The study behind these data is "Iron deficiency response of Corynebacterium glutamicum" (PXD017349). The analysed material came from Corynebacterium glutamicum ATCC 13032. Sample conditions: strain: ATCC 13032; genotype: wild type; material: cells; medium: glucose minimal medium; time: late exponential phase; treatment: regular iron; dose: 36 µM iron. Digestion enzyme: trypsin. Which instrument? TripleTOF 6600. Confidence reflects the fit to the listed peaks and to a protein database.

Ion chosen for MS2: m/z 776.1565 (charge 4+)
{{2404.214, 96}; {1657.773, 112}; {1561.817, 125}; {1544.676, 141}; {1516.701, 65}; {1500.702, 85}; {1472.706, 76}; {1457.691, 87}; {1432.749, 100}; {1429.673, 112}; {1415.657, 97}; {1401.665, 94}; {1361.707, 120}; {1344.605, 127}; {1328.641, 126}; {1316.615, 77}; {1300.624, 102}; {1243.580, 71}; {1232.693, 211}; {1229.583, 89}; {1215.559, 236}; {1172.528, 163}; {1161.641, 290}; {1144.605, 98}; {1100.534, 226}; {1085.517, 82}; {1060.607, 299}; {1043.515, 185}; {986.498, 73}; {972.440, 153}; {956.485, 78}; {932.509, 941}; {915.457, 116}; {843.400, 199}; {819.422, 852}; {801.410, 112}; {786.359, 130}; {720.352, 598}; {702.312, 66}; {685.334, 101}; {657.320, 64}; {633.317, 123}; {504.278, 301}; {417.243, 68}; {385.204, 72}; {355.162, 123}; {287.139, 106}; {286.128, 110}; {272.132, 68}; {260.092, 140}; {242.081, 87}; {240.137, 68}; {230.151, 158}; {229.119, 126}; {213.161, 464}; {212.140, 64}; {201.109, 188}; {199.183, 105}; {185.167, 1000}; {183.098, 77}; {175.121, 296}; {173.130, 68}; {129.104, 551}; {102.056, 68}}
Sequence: VLIDGSLGTIDRNADEAEATKLVSESLER (secure, 99%)
Elemental formula: C130H221N37O50; Calculated mass: 3100.5888 Da; Cleavages seen: 15 of 28; From protein: Phosphoenolpyruvate-protein phosphotransferase (Cgl1933, Q8NP83); Location: 224-252; Observed mass: 3100.597 Da
Assigned peaks:
E immonium 102.056
y1+ 175.121
a2+ 185.167
internal-TK-H2O 212.140
b2+ 213.161
internal-ID 229.119
internal-TK 230.151
y2-NH3+ 287.139
y3+ 417.243
y4+ 504.278
y5+ 633.317
y6+ 720.352
y7-H2O+ 801.410
y7+ 819.422
y8+ 932.509
y9+ 1060.607
y10-NH3+ 1144.605
y10+ 1161.641
y11+ 1232.693
y12+ 1361.707
y13+ 1432.749
y14+ 1561.817
y22+ 2404.214